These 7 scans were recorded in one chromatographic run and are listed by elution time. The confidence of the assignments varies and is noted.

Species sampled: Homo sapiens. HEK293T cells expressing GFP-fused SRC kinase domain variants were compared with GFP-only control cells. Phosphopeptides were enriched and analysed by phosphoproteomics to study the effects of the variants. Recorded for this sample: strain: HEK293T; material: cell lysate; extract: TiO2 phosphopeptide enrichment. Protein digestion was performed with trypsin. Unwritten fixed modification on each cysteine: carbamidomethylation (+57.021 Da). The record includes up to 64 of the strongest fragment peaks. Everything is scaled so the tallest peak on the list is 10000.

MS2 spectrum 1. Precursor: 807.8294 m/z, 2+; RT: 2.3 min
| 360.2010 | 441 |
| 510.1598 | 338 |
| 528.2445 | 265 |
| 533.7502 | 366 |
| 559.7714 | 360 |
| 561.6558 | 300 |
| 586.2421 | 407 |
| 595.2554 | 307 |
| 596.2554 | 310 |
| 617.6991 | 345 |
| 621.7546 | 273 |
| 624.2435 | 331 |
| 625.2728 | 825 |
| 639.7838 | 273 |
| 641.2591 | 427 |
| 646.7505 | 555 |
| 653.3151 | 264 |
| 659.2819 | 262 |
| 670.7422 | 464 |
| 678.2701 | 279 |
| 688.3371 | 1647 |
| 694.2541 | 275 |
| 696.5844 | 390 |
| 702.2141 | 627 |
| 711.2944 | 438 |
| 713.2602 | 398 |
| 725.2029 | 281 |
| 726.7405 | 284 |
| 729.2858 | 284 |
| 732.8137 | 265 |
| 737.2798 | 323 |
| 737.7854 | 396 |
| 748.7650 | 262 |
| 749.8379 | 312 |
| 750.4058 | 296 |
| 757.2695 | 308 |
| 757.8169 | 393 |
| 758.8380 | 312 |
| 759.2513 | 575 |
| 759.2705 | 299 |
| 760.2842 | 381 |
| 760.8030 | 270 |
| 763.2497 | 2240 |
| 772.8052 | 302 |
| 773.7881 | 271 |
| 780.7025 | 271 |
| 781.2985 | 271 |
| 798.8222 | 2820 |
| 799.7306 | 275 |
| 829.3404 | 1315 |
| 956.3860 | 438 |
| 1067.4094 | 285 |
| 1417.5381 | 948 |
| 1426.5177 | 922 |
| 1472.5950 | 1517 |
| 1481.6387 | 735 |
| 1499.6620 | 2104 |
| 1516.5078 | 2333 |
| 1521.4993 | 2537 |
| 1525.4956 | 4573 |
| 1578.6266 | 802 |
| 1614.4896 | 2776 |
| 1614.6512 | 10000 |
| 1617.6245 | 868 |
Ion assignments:
  1614.65 prec
  798.82 prec-18(2+)
  688.34 y7
  829.34 b8-98
  360.20 y3
  956.39 y9
  641.26 b6-18
  586.24 y11(2+)
  758.84 prec-98(2+)
  1067.41 y10-17
  729.29 b7-17
  678.27 y13-17(2+)
  659.28 b6
Rank 1: QNSNSQST(+79.97)PGSSGQR 0.85; QNSNSQS(+79.97)TPGSSGQR 0.05
The doubt is over which residue is modified.
Molecular formula: C57H96N23O30P | Precursor error: +0.7 ppm | Bonds covered: 4 of 14 | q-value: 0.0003

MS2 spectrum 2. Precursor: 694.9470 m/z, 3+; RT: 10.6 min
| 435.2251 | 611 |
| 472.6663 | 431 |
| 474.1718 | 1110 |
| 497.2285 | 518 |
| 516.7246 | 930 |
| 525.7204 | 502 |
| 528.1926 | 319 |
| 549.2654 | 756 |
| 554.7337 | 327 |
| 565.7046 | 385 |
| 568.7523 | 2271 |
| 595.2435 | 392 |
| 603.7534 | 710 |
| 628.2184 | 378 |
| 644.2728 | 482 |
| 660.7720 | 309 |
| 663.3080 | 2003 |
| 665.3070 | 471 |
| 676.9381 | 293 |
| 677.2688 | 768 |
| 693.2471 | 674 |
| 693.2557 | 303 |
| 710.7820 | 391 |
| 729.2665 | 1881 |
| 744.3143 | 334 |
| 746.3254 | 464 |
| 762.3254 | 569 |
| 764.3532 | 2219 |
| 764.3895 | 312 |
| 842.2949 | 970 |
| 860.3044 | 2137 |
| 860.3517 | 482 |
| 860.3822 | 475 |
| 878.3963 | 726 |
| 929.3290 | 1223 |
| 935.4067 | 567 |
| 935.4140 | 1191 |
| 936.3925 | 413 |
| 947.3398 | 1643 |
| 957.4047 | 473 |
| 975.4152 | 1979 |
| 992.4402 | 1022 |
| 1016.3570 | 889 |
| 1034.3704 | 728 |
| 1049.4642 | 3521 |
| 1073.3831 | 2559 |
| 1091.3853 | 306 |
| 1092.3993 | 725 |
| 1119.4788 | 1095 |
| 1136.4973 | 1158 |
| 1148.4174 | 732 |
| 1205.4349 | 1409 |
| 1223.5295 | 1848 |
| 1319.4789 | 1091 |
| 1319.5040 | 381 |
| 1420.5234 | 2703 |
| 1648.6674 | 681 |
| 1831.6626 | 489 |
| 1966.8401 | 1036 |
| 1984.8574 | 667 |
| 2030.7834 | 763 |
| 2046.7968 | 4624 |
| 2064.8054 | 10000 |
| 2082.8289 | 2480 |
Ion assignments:
  1049.46 y11
  1420.52 b15
  1073.38 b11-18
  2082.83 prec
  568.75 y12(2+)
  764.35 y7
  860.30 b8
  663.31 y6
  975.42 y10-17
  729.27 b7
  1223.53 y13
  947.34 b9
  1205.43 b13
  929.33 b9-18
  935.41 y9
  1136.50 y12
  474.17 b9(2+)
  1119.48 y12-17
  1319.48 b14
  992.44 y10
  842.29 b8-18
  516.72 y11-17(2+)
  1016.36 b10-18
  549.27 y5
  1148.42 b12
  1034.37 b10
  878.40 y8
  603.75 y13-17(2+)
  435.23 y4
  762.33 b8-98
  525.72 b12-98(2+)
  1831.66 b19-18
  860.38 y8-18
  936.39 b10-98
  565.70 b12-18(2+)
  628.22 b6
  1091.39 b11
Rank 1: KMS(+79.97)GGSTMSSGGGNTNNSNSK 0.65; KMSGGS(+79.97)TMSSGGGNTNNSNSK 0.35
The doubt is over which residue is modified.

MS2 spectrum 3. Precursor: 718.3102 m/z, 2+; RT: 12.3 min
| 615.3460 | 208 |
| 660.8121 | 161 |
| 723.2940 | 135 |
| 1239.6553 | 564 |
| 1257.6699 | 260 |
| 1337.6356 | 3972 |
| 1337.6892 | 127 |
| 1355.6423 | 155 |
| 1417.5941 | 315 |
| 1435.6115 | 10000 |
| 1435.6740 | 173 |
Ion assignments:
  1435.61 prec
  615.35 y5
  723.29 b6-98
Rank 1: RS(+79.97)SRSS(+79.97)PELTR 0.15; RSS(+79.97)RSS(+79.97)PELTR 0.15; RSSRS(+79.97)S(+79.97)PELTR 0.15; another sequence or form 0.55
The doubt is over which residue is modified.

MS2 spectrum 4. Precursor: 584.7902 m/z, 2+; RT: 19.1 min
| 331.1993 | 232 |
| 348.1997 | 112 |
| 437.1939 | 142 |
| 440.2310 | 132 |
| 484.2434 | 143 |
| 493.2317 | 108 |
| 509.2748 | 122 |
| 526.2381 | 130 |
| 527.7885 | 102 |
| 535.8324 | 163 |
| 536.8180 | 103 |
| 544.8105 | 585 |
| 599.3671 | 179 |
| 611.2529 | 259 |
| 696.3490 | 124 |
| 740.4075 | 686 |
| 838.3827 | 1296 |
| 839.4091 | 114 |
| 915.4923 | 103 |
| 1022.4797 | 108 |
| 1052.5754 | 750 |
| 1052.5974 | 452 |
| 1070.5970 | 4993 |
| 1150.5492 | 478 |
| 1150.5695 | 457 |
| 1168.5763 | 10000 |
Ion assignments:
  1168.58 prec
  838.38 b7
  740.41 b7-98
  611.25 b5
  331.20 y3
  437.19 b3
  1022.48 b9
Rank 1: RLS(+79.97)SSLNPSK 0.75; RLSS(+79.97)SLNPSK 0.05; RLSSS(+79.97)LNPSK 0.05
The doubt is over which residue is modified.

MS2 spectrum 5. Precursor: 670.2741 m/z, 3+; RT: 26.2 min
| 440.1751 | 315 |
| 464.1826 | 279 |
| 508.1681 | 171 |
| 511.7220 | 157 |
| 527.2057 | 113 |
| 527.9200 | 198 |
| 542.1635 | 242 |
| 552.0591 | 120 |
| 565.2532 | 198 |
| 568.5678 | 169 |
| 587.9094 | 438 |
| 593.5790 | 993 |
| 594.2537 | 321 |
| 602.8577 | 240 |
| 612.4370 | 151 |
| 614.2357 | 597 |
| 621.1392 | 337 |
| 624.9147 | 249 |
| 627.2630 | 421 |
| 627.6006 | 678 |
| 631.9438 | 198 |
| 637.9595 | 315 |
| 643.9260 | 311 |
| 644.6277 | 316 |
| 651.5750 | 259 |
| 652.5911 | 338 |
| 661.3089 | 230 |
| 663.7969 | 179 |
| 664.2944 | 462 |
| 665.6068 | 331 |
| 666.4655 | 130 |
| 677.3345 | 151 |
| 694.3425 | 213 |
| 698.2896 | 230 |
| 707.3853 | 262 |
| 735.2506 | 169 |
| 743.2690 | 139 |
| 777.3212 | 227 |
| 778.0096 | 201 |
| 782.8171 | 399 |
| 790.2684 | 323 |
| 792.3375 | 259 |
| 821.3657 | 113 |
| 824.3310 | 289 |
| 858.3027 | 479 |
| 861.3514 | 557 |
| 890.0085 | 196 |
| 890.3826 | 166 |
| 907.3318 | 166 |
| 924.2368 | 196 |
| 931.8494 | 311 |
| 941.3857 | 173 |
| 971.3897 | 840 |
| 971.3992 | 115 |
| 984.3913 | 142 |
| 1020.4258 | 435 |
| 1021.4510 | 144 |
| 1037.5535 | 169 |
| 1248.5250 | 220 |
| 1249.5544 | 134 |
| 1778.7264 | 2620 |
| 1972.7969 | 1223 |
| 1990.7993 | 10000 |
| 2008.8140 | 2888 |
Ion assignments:
  2008.81 prec
  1778.73 y14
  593.58 y14(3+)
  971.39 y7
  627.60 y15(3+) isotope
  614.24 y4
  861.35 y13(2+)
  858.30 y6
  1020.43 b9-18
  627.26 y15(3+)
  931.85 b15(2+)
  824.33 y12-17(2+)
  698.29 b12(2+)
  1248.53 b11-18
  907.33 b8-18
  743.27 y5
  527.21 y3
Rank 1: ETGGTY(+79.97)HVILDESHY(+79.97)K 0.98
Molecular formula: C82H123N21O34P2 | Precursor error: -0.6 ppm | Bonds covered: 9 of 15

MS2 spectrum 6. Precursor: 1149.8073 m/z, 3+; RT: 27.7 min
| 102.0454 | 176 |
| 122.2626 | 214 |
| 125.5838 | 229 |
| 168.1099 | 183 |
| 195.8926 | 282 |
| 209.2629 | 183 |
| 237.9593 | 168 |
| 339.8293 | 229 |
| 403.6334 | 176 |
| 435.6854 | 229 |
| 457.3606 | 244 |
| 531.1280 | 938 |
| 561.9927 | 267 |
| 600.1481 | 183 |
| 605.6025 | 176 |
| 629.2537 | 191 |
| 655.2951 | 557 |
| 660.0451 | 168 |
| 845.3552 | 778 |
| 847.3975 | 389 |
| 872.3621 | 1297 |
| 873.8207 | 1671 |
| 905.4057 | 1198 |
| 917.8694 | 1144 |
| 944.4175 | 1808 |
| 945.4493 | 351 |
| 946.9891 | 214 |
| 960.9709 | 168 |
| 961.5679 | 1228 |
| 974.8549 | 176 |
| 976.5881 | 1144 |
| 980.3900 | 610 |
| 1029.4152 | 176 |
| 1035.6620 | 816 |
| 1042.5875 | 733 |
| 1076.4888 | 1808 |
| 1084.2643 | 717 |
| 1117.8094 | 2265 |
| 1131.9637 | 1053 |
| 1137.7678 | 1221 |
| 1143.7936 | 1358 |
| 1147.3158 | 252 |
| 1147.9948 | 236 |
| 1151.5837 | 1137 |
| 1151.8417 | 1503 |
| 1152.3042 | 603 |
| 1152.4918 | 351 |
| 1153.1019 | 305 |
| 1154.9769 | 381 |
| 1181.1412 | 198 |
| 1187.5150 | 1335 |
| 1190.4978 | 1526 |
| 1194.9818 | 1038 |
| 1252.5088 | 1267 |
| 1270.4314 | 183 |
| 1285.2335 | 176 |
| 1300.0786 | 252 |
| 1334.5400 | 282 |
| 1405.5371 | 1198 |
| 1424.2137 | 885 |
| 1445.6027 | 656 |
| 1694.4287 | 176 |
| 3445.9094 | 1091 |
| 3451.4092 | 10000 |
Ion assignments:
  944.42 b8
  1143.79 prec-18(3+)
  1187.52 b10
  1252.51 y23(2+)
  917.87 b16(2+)
  1194.98 y22(2+)
  845.36 b7
  980.39 y9-18
Rank 1: REESPMDVDQPS(+79.97)PSAQDTQSIASDGT(+79.97)PQGEK 0.20; REESPMDVDQPSPSAQDTQSIAS(+79.97)DGT(+79.97)PQGEK 0.20; REESPMDVDQPS(+79.97)PSAQDTQSIAS(+79.97)DGTPQGEK 0.05; another sequence or form 0.55
The doubt is over which residue is modified.

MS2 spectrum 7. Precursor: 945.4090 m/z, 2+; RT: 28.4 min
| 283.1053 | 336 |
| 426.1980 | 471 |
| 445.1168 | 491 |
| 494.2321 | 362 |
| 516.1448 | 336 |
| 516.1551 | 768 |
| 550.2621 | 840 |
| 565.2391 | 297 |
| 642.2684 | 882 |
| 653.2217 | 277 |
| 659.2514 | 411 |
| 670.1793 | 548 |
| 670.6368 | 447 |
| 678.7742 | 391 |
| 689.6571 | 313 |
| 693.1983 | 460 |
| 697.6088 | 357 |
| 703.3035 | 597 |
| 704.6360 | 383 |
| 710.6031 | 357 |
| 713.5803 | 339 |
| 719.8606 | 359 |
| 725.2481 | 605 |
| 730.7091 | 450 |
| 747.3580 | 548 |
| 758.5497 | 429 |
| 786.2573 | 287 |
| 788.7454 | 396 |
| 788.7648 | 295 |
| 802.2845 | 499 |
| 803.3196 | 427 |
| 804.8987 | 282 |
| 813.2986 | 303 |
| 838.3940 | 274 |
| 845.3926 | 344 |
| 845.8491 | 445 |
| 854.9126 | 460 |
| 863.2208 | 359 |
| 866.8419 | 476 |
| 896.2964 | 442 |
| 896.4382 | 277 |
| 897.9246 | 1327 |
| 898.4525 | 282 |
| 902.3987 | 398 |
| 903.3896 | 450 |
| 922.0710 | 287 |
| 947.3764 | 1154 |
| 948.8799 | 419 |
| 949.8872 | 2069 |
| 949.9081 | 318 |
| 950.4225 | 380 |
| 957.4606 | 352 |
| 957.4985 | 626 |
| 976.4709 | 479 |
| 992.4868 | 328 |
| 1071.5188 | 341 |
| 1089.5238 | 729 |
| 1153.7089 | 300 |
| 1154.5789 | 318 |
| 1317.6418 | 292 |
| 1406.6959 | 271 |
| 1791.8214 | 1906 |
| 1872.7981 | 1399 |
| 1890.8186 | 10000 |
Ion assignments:
  550.26 y6
  1089.52 y11
  703.30 b7-98
  445.12 b3
  1071.52 y11-18
  516.14 b4
  992.49 y10
  1317.64 y13
  804.90 y16(2+)
  896.44 prec-98(2+)
Rank 1: NS(+79.97)YAGLDPSNQIGSGSSR 0.60; NSY(+79.97)AGLDPSNQIGSGSSR 0.30
The doubt is over which residue is modified.